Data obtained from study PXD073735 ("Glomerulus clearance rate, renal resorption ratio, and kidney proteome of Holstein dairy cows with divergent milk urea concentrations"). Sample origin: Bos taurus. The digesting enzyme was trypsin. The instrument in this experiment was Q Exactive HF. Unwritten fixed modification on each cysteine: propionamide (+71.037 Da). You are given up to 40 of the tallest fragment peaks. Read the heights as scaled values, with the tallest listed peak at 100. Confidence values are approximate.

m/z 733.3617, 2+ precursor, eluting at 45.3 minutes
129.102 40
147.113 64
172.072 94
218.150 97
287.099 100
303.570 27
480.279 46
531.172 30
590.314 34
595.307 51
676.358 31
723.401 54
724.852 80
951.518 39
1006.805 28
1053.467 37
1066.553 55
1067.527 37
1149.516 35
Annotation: y1-H2O (129.102), y1 (147.113), b2 (172.072), y2 (218.150), b3 (287.099), y4 (480.279), y10(2+) (590.314), y5 (595.307), y6 (723.401), parent-NH3(2+) (724.852), y8 (951.518), y9 (1066.553), b10 (1149.516)
Peptide call: NGDLDEVKDYVAK (very strong)
PTMs: none
Molecular formula: C63H100N16O24
Theoretical neutral mass: 1464.7096 Da
Error: -0.5 ppm
Share of listed intensity explained: 81%
Neutral mass: 1464.709 Da